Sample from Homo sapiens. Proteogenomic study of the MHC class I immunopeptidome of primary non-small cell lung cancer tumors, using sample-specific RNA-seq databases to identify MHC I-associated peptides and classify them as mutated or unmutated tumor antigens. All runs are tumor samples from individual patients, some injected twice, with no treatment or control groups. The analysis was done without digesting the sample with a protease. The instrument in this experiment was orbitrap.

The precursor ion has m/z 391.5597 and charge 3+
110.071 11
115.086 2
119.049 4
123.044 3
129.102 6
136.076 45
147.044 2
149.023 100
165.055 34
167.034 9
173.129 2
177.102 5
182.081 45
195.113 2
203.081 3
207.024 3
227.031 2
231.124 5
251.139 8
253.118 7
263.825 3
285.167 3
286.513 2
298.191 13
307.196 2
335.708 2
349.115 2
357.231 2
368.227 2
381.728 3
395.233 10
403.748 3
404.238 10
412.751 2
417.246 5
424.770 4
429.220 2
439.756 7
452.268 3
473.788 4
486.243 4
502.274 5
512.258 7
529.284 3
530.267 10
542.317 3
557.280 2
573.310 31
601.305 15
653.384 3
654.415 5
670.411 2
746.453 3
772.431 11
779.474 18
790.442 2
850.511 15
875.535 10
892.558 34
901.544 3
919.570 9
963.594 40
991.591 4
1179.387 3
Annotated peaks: 182.081 [y1], 253.118 [y2], 542.317 [b4], 670.411 [b5], 335.708 [b5^2], 404.238 [b6^2], 991.591 [b8], 653.384 [b5-17], 790.442 [b6-17], 395.233 [b6-18^2], 452.268 [b7-17^2], 963.594 [a8], 110.071 [H immonium], 136.076 [Y immonium]
Sequence: TQRRKHLAY [0.99]
PTMs: none
Error: -0.1 ppm
Cleavages seen: 5 of 8
Protein match: Small G protein signaling modulator 3 (SGSM3, Q96HU1)
Location: 368-376
Species: Homo sapiens
Measured neutral mass: 1171.657 Da